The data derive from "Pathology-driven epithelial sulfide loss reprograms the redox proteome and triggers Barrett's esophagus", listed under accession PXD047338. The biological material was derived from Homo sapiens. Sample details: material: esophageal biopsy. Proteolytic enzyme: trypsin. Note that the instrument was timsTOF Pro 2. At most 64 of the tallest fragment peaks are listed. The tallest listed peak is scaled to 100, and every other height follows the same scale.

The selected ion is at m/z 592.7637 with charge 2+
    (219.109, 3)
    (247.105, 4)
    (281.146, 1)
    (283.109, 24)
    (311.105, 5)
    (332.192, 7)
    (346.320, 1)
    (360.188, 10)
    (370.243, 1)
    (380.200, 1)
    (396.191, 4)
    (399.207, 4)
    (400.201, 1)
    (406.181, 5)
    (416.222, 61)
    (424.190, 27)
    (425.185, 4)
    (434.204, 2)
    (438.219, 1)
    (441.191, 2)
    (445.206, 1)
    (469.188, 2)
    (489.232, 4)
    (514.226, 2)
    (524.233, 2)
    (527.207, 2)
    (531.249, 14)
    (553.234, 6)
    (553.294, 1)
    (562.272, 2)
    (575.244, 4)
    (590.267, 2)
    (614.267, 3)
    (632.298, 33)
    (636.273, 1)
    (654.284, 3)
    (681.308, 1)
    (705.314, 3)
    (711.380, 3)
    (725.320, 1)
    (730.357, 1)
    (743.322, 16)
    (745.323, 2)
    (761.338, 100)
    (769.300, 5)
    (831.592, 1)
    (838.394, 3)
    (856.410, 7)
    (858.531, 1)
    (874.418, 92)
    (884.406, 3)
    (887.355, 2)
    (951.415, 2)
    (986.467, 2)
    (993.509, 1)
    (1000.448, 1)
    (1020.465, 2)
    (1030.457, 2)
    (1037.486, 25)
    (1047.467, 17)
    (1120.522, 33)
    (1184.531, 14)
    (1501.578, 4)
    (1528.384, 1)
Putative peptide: M[Oxidation]YLETDPSGR, 99%
Precursor mass error: -4.3 ppm; Explained intensity: 76%; Backbone bonds with an ion: 6 of 9; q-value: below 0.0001; Organism: Homo sapiens; Measured neutral mass: 1183.513 Da; Stretches of unproven order: P7-R10
Peaks accounted for: 761.338 (y(7)+), 874.418 (y(8)+), 416.222 (y(4)+), 632.298 (y(6)+), 424.190 (b(3)+), 1037.486 (y(9)+), 283.109 (a(2)+), 743.322 (y(7)-H2O+), 531.249 (y(5)+), 360.188 (b(3)-CH4SO+), 856.410 (y(8)-H2O+), 553.234 (b(4)+), 311.105 (b(2)+), 406.181 (b(3)-H2O+), 769.300 (b(6)+), 247.105 (b(2)-CH4SO+), 396.191 (a(3)+), 489.232 (b(4)-CH4SO+), 654.284 (b(5)+), 1020.465 (y(9)-NH3+), 514.226 (y(5)-NH3+), 636.273 (b(5)-H2O+)